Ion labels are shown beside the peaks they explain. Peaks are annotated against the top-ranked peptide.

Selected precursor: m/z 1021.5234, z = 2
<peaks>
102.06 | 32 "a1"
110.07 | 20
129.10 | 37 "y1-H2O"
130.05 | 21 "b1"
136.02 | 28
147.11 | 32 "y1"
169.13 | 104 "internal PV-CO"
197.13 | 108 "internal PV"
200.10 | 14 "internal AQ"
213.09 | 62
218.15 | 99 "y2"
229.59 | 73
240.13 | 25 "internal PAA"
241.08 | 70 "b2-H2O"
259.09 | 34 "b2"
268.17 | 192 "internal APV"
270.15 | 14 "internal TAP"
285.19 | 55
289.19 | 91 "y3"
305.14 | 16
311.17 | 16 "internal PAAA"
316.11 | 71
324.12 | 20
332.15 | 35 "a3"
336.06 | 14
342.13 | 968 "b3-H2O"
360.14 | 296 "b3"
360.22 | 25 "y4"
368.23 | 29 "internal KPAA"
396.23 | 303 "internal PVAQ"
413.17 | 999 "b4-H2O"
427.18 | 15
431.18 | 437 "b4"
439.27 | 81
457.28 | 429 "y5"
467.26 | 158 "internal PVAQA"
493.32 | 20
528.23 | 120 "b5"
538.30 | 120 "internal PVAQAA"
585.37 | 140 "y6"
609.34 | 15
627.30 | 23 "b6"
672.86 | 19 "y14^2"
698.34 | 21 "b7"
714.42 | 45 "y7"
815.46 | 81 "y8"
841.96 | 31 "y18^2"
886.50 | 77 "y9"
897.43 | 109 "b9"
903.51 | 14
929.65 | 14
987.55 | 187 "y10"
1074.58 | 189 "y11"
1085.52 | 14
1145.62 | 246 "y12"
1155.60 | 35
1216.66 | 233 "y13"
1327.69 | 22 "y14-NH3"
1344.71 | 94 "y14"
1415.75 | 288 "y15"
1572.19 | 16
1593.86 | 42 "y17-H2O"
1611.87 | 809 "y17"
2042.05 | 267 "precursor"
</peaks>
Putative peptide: [+42.0106]-SETAPVAQAASTATEKPAAAK 0.99
Modifications: acetylation on the N-terminus; Theoretical neutral mass: 2041.0328 Da; Share of listed intensity explained: 93%; Backbone bonds with an ion: 20 of 20; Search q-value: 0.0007; Protein's organism: Mus musculus; Order not shown by the fragments: none

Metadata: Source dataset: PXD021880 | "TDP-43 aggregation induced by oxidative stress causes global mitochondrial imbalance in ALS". The biological source of the sample is Mus musculus. The protease used was trypsin. The data come from Q Exactive HF. Processing: isotope clusters collapsed and converted to charge 1; other peaks left as measured.